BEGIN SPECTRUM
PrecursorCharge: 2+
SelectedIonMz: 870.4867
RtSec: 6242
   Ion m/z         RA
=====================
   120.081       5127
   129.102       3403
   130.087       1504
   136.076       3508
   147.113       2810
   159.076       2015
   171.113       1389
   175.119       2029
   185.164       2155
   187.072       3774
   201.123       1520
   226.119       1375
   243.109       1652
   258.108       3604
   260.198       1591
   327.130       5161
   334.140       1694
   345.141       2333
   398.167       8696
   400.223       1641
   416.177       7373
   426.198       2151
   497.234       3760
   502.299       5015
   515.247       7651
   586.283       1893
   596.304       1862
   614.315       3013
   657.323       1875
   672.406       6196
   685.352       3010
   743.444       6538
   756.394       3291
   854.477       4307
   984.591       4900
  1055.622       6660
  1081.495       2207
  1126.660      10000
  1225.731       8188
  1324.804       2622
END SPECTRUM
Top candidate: DAASAVVAALQAGINQIK
Estimated confidence: 0.99
Calculated monoisotopic mass: 1738.9577 Da
Error: +0.6 ppm
Explained intensity: 82%
Backbone bonds with an ion: 13 of 17
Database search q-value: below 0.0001
From protein: Contains domains for prephenate dehydrogenase and nucleoside-diphosphate-sugar epimerases (TyrA/WcaG, D7FTF3)
Neutral mass: 1738.959 Da
Explained peaks: {"y11": 1126.660, "b5-H2O": 398.167, "y12": 1225.731, "b6": 515.247, "b5": 416.177, "y10": 1055.622, "y7": 743.444, "y6": 672.406, "b4-H2O": 327.130, "y4": 502.299, "y9": 984.591, "y8-NH3": 854.477, "b2": 187.072, "b6-H2O": 497.234, "b3": 258.108, "y1-H2O": 129.102, "b9": 756.394, "b7": 614.315, "b8": 685.352, "y1": 147.113, "y13": 1324.804, "b4": 345.141, "a2": 159.076, "b7-H2O": 596.304, "int. NQ": 243.109, "y2": 260.198, "y1-NH3": 130.087, "int. AV": 171.113}

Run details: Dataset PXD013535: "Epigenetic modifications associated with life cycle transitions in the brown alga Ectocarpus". Species: Ectocarpus siliculosus. Recorded for this sample: strain: Ec32; material: histones from isolated nuclei; extract: acid-extracted histones, SDS-PAGE gel band, protease digest. The peptides come from proteins digested with trypsin. Acquisition details: instrument Q Exactive HF-X, fragmentation HCD.